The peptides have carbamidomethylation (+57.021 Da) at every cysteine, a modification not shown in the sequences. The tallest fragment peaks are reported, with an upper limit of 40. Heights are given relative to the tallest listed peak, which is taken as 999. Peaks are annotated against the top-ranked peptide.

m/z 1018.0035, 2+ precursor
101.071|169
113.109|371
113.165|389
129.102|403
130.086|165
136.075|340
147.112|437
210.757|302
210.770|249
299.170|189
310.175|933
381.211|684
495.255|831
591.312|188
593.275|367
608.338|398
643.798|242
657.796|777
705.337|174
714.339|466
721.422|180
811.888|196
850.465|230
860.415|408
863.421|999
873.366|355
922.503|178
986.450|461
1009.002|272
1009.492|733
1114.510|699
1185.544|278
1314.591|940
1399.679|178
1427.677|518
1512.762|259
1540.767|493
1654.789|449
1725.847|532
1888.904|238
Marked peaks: y1 147.11 | y2 310.18 | y3 381.21 | y4 495.26 | y5 608.34 | y6 721.42 | y7 850.47 | b7 873.37 | b8 986.45 | b9 1114.51 | b10 1185.54 | b10++ 593.28 | b11 1314.59 | b11++ 657.80 | b12 1427.68 | b12++ 714.34 | b13 1540.77 | b14 1654.79 | b15 1725.85 | b15++ 863.42 | b16 1888.90 | y1-H2O 129.10 | y1-NH3 130.09 | y5-NH3 591.31 | b12-H2O++ 705.34 | a12 1399.68 | a13 1512.76 | precursor-H2O++ 1009.00 | precursor-NH3++ 1009.49 | int LNA 299.17 | Q immonium 101.07 | Y immonium 136.08
Peptide: SQERENELQAELLNAYK
Match confidence: 99%
Precursor error: -4.6 ppm; Intensity explained: 86%; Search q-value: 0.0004

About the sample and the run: Biological source: Actinia fragacea. Sample details: extract: SDT buffer protein extract, trypsin digest. The enzyme used for digestion was trypsin. Fragment spectra were generated by HCD and measured on Q Exactive HF.